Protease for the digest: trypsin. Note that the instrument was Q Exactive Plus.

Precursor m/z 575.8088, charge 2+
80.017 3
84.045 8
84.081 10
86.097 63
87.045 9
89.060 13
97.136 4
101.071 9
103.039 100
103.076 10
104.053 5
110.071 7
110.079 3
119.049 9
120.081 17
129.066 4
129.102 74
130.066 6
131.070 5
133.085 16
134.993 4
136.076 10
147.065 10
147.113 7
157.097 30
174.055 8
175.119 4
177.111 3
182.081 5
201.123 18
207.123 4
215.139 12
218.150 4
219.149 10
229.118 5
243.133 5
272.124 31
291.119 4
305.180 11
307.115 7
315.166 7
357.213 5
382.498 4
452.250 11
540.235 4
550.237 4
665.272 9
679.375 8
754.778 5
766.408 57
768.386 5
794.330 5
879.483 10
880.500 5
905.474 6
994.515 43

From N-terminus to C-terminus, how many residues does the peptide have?
A total of 11 residues.

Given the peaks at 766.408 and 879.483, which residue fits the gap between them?
Subtraction gives 113.075, which matches the residue mass of leucine or isoleucine (L/I) (113.084).

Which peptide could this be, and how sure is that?
GVDISQVFSAK (almost certain, 99%)

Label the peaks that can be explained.
a2 = 129.10 | immonium L/I = 86.10 | y7 = 766.41 | y9 = 994.52 | b3 = 272.12 | b2 = 157.10 | y2-NH3 = 201.12 | immonium F = 120.08 | y3 = 305.18 | y4 = 452.25 | immonium K-NH3 = 84.08 | y8 = 879.48 | immonium Q = 101.07 | y6 = 679.38 | immonium Q-NH3 = 84.05 | y1 = 147.11 | int SQV = 315.17 | int DI = 229.12 | y2 = 218.15

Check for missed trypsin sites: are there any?
Count: 0.

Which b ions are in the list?
b2 and b3.

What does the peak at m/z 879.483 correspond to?
The signal at m/z 879.483 corresponds to y8, namely the last 8 residues (ISQVFSAK), charge 1+.

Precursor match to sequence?
m/z calculated: 575.8088. Resulting error: +0.1 ppm.